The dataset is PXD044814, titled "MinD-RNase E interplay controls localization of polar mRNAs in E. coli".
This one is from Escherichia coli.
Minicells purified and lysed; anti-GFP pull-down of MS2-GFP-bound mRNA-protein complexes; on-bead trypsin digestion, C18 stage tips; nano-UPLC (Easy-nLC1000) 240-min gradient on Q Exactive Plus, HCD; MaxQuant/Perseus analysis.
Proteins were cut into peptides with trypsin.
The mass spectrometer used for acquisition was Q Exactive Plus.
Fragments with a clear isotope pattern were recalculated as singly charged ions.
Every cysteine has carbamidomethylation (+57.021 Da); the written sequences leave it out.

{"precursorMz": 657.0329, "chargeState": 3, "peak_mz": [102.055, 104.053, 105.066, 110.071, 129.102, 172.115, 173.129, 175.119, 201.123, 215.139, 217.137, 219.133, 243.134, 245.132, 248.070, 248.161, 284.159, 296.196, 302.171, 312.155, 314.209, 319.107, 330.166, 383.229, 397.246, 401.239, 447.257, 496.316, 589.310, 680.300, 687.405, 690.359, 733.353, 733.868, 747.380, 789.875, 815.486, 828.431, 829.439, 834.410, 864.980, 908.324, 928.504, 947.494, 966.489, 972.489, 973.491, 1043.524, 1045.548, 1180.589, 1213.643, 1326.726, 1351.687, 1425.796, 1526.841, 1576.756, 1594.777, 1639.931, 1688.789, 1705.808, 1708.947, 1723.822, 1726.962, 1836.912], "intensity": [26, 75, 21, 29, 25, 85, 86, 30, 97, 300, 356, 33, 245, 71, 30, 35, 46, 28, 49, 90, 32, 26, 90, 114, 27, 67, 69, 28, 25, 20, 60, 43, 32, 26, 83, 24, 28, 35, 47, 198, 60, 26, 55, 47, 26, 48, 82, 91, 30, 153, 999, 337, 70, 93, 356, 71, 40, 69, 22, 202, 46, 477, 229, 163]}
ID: LESITVLPADDKGPVSVTK - firm
Mods: none | Elemental formula: C87H149N21O30 | Precursor mass error: -0.5 ppm | Intensity explained: 54% | From protein: Valine--tRNA ligase (valS, Q8XCB3) | Protein positions: 850-868 | Organism: Escherichia coli | Neutral mass: 1968.077 Da
Peaks accounted for:
1213.643,y12
1526.841,y15
1326.726,y13
215.139,a2
243.134,b2
1726.962,y17
383.229,internal PVSV
201.123,internal SI
1425.796,y14
312.155,b3-H2O
330.166,b3
173.129,internal SI-CO
1639.931,y16
401.239,internal SITV
687.405,y7
928.504,y18²⁺
302.171,a3
284.159,internal PVS
1708.947,y17-H2O
248.161,y2
314.209,internal ITV
1045.548,y10
296.196,internal ITV-H2O
102.055,immonium E
129.102,y1-H2O